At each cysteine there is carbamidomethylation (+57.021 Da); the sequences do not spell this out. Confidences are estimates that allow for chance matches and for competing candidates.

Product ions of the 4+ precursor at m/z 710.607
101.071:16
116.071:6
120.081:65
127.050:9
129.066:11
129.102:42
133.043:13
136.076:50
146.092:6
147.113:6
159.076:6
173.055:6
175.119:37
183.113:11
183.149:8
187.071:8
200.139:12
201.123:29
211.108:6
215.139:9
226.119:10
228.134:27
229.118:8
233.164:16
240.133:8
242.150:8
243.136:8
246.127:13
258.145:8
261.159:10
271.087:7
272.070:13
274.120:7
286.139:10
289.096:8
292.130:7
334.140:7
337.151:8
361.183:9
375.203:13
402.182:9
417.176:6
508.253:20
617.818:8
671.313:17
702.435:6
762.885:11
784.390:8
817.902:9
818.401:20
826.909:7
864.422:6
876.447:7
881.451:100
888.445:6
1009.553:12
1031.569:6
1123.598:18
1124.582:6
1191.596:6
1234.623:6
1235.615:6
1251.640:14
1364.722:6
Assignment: GDLENAFLN(+0.98)LVQCIQNKPLYFADR
Match confidence: tentative
Other possibilities: GDLEN(+0.98)AFLNLVQCIQNKPLYFADR, tentative
Positional isomers that this scan does not fully resolve.
Source protein: Annexin A2 (ANXA2, P07355) | Species: Homo sapiens | Neutral mass: 2838.399 Da
Peak assignments for the leading candidate: 175.119 y1; 361.183 y3; 508.253 y4; 671.313 y5; 784.390 y6; 881.451 y7; 1009.553 y8; 1123.598 y9; 375.203 y9+++; 1251.640 y10; 1364.722 y11; 762.885 y12++; 826.909 y13++; 876.447 y14++; 173.055 b2; 286.139 b3; 864.422 y7-NH3; 1234.623 y10-NH3; 617.818 y10-NH3++; 817.902 y13-H2O++; 818.401 y13-NH3++; 258.145 a3; 159.076 int(AD-CO); 187.071 int(AD); 200.139 int(VQ-CO); 201.123 int(DL-CO); 215.139 int(LE-CO); 228.134 int(VQ); 229.118 int(DL); 233.164 int(FL-CO); 242.150 int(IQ); 243.136 int(LE); 246.127 int(CI-CO); 261.159 int(FL); 274.120 int(CI); 289.096 int(QC); 334.140 int(FAD); 402.182 int(QCI); 101.071 Imm-Q; 120.081 Imm-F; 133.043 Imm-C(cam); 136.076 Imm-Y

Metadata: The analysed material came from Homo sapiens. The peptides result from digestion with trypsin. Fragmentation mode: HCD.